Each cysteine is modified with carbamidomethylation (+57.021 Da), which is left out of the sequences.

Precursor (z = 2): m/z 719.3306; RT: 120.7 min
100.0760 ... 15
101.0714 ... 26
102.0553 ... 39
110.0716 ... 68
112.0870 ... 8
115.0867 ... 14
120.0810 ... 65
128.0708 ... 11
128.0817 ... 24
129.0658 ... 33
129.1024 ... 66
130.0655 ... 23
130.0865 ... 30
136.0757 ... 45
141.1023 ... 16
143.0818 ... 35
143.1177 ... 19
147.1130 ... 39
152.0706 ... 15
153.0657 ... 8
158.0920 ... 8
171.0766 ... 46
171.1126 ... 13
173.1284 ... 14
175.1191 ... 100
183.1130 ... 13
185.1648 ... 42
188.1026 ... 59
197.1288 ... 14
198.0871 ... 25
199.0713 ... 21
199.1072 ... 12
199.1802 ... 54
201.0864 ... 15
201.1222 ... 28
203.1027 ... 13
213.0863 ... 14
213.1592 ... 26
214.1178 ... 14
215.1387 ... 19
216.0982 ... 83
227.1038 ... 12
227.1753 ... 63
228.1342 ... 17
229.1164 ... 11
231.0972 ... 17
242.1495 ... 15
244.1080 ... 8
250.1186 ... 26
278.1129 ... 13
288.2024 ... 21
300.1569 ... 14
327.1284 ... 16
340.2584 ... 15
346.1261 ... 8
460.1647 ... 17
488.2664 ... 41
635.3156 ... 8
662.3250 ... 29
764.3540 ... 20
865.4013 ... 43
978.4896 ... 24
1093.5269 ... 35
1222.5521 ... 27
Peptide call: NTEDLTEEW(+31.99)LR, probable, 85%
Modifications: dioxidation on W9; Calculated monoisotopic mass: 1436.6420 Da; Precursor mass error: +3.3 ppm; Share of listed intensity explained: 32%; Bond coverage: 8 of 10; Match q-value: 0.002; From protein: Glia maturation factor (GMFB, A0A674HSE9); Protein positions: 125-135; Residues whose order the peaks leave open: N1-T2, E8-W9
Annotated peaks: 102.0553 [imm(E)], 112.0870 [imm(R-NH3)], 158.0920 [y1-NH3], 175.1191 [y1], 188.1026 [a2], 198.0871 [b2-H2O], 199.0713 [b2-NH3], 216.0982 [b2], 288.2024 [y2], 327.1284 [b3-H2O], 346.1261 [int. TED], 460.1647 [b4], 635.3156 [y4], 764.3540 [y5], 865.4013 [y6], 978.4896 [y7], 1093.5269 [y8], 1222.5521 [y9]

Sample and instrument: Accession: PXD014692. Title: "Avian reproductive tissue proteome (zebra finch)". The sample under study is from Taeniopygia guttata. Experimental condition: run type: fraction series; extract: RIPA buffer protein extract, SDS-PAGE in-gel tryptic digest. The protease used was trypsin. These are HCD spectra acquired on Q Exactive.